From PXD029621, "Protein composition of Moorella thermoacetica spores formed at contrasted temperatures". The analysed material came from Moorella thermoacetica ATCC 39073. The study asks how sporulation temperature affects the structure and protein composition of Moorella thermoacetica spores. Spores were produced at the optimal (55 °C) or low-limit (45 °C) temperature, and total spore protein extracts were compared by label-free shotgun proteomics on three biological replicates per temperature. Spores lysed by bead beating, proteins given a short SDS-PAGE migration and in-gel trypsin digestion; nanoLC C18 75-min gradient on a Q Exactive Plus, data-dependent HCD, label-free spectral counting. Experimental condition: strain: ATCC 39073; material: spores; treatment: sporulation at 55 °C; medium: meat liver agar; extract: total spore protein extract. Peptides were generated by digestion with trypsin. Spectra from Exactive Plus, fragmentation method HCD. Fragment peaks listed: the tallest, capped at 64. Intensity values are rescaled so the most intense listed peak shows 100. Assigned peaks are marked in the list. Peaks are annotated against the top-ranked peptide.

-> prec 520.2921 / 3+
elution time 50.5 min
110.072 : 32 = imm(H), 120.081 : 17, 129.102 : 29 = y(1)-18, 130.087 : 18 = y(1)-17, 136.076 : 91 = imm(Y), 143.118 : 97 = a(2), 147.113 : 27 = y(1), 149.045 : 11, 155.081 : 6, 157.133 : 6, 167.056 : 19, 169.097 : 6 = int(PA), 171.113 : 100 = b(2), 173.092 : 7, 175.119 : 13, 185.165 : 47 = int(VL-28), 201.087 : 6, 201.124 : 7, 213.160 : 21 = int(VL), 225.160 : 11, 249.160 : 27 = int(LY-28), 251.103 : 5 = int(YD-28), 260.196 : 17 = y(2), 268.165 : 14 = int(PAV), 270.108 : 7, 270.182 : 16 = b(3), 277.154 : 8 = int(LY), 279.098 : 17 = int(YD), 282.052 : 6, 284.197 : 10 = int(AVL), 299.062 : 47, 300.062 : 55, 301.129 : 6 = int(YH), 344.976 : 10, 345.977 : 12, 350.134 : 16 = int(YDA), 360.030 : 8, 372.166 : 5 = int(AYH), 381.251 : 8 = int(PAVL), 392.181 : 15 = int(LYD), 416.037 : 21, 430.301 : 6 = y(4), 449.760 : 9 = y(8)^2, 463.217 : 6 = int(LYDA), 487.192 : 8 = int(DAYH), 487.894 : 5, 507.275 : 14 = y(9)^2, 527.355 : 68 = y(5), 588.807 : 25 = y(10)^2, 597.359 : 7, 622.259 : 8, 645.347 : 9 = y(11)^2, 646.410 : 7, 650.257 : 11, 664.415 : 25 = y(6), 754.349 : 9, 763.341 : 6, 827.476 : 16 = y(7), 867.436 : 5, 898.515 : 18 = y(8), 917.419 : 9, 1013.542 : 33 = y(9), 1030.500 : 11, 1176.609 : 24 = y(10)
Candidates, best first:
#1 VAVLYDAYHPAVLK (99%)
Molecular formula: C75H115N17O19 | Intensity explained: 72% | Bonds covered: 11 of 13 | Precursor neutral mass: 1557.854 Da